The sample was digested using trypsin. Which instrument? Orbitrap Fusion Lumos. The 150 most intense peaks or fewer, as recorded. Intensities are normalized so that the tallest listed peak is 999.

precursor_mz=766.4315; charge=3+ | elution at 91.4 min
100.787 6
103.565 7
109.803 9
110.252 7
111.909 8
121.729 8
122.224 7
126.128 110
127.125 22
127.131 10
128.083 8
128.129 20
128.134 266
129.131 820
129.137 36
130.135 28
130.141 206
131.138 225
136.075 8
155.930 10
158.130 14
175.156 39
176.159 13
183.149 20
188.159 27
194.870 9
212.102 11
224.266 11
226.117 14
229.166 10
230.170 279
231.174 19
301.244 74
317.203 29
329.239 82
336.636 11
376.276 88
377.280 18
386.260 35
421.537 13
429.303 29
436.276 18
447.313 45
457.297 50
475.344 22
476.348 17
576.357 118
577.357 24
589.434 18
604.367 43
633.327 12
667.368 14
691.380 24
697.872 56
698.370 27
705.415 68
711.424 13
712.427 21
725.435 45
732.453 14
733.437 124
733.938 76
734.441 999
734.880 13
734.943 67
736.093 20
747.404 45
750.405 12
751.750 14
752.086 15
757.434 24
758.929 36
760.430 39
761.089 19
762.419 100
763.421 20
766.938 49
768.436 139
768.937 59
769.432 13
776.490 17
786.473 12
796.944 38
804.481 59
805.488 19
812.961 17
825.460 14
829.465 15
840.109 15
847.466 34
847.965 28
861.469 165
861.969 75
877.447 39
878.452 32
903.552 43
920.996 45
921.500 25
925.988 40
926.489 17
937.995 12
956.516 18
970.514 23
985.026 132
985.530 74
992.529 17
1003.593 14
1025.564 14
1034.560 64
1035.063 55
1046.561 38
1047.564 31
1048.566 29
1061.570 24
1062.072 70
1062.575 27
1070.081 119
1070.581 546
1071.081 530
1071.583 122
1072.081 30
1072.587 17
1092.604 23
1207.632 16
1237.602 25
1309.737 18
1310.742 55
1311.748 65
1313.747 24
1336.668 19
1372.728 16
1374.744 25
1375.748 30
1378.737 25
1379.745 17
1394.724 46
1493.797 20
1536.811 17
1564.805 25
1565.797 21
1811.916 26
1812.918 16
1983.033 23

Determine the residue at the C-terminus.
Residue: lysine (K).

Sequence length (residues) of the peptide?
Number of residues: 15.

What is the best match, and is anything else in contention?
[TMT6plex]-VGAFTVVC[Carbamidomethyl]K[TMT6plex]DADEAK[TMT6plex]
Conf.: 0.99

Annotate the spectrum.
m/z 126.128: reporter ion
m/z 127.125: reporter ion
m/z 127.131: reporter ion
m/z 128.129: reporter ion
m/z 128.134: reporter ion
m/z 129.131: reporter ion
m/z 129.137: reporter ion
m/z 130.135: reporter ion
m/z 130.141: reporter ion
m/z 131.138: reporter ion
m/z 230.170: whole tag
m/z 231.174: whole tag M+1
m/z 301.244: a1
m/z 329.239: b1
m/z 376.276: y1
m/z 377.280: y1 M+1
m/z 386.260: b2
m/z 429.303: a3
m/z 447.313: y2
m/z 457.297: b3
m/z 576.357: y3
m/z 577.357: y3 M+1
m/z 604.367: b4
m/z 633.327: int C[Carbamidomethyl]K[TMT6plex]D
m/z 691.380: y4
m/z 697.872: y8 2+
m/z 698.370: y8 2+ M+1
m/z 705.415: b5
m/z 747.404: y9 2+
m/z 760.430: precursor-H2O 3+
m/z 762.419: y5
m/z 763.421: y5 M+1
m/z 768.436: b10 2+
m/z 768.937: b10 2+ M+1
m/z 769.432: b10 2+ M+2
m/z 776.490: a6
m/z 786.473: b6-H2O
m/z 796.944: y10 2+
m/z 804.481: b6
m/z 805.488: b6 M+1
m/z 847.466: y11 2+
m/z 847.965: y11 2+ M+1
m/z 861.469: b12 2+
m/z 861.969: b12 2+ M+1
m/z 877.447: y6
m/z 878.452: y6 M+1
m/z 903.552: b7
m/z 920.996: y12 2+
m/z 921.500: y12 2+ M+1
m/z 925.988: b13 2+
m/z 926.489: b13 2+ M+1
m/z 956.516: y13 2+
m/z 985.026: y14 2+
m/z 985.530: y14 2+ M+1
m/z 1394.724: y8
m/z 1493.797: y9

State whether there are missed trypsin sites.
Uncut after K9; total 1.

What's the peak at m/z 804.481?
The peak at m/z 804.481 comes from b6, that is, the first 6 residues (VGAFTV), charge 1+.

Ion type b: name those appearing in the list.
b1, b2, b3, b4, b5, b6, b7, b10, b12 and b13.